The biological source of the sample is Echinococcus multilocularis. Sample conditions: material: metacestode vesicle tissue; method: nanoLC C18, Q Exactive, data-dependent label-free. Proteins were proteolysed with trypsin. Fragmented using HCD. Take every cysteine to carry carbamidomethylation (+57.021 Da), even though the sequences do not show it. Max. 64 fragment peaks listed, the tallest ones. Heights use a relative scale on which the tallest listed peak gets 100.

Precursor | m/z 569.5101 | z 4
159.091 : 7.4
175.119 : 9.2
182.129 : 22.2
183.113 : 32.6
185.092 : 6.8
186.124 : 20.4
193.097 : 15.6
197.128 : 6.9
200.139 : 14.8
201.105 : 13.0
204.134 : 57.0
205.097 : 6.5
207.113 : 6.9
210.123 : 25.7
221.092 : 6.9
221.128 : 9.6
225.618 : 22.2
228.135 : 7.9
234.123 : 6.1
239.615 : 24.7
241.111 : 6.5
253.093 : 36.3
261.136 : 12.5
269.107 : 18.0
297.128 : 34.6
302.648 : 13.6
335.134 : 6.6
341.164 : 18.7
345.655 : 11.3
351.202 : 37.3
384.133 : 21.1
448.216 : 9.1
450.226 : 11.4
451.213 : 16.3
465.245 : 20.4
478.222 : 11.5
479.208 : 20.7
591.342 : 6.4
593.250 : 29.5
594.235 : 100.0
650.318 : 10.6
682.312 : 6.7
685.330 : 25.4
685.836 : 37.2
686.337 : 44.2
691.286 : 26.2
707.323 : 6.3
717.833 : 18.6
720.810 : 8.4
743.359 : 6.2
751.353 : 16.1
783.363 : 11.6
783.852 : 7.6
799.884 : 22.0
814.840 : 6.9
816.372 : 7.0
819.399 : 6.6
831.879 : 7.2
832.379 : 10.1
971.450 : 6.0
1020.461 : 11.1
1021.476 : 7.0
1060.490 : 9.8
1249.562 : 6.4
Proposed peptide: QVMHDPMAM[Oxidation]RPFMGYNFGK isolated at M+2 [fairly confident, 95%]
Mods: oxidation on M9; Molecular formula: C100H149N27O26S4; Backbone bonds with an ion: 11 of 18; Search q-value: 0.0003; Neutral mass: 2274.011 Da (M+2 peak); Order taken from the database: Q1-V2, M3-D5, M9-R10, P11-F12, G14-Y15, G18-K19
Labelled peaks:
* 204.13 = y2
* 351.20 = y3
* 465.25 = y4
* 685.33 = y6
* 816.37 = y7
* 1060.49 = y9
* 682.31 = y11²⁺
* 717.83 = y12²⁺
* 783.36 = y13²⁺
* 831.88 = y14²⁺
* 228.14 = b2
* 186.12 = y2-H2O
* 448.22 = y4-NH3
* 650.32 = y11-CH4SO²⁺
* 685.84 = y12-CH4SO²⁺
* 751.35 = y13-CH4SO²⁺
* 799.88 = y14-CH4SO²⁺
* 210.12 = b2-H2O
* 341.16 = b3-H2O
* 478.22 = b4-H2O
* 479.21 = b4-NH3
* 239.62 = b4-H2O²⁺
* 593.25 = b5-H2O
* 594.24 = b5-NH3
* 297.13 = b5-H2O²⁺
* 691.29 = b6-NH3
* 345.66 = b6-H2O²⁺
* 720.81 = b12-NH3²⁺
* 814.84 = b14-NH3²⁺
* 200.14 = a2
* 193.10 = GY-CO internal
* 205.10 = FG internal
* 221.09 = GY internal
* 241.11 = MH-CO internal
* 253.09 = HD internal
* 269.11 = MH internal
* 335.13 = GYN internal
* 384.13 = MHD internal
* 686.34 = y12-CH4SO²⁺ M+1
* 832.38 = y14²⁺ M+1